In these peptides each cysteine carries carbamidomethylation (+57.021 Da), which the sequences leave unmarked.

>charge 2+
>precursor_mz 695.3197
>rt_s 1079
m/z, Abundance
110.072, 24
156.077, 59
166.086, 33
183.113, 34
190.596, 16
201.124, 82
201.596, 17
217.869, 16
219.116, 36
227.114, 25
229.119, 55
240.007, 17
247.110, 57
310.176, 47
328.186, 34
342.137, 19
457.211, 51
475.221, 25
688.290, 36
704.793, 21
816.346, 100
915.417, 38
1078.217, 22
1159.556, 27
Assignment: EVVM(ox)VGASTGTDAH (firm)
Modifications: oxidation on M4
Error: +0.5 ppm
Share of listed intensity explained: 77%
Bond coverage: 8 of 13
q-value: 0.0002
Neutral mass: 1388.625 Da
Termini: one end was not made by the enzyme
Explained peaks: imm H at 110.072, y1 at 156.077, a2 at 201.124, VM(ox)-28 internal at 219.116, y2 at 227.114, b2 at 229.119, VM(ox) internal at 247.110, b3-18 at 310.176, b3 at 328.186, y3 at 342.137, b4-18 at 457.211, b4 at 475.221, y7 at 688.290, y9 at 816.346, y10 at 915.417

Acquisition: The enzyme used for digestion was trypsin. Instrument and fragmentation method: Q Exactive HF, HCD.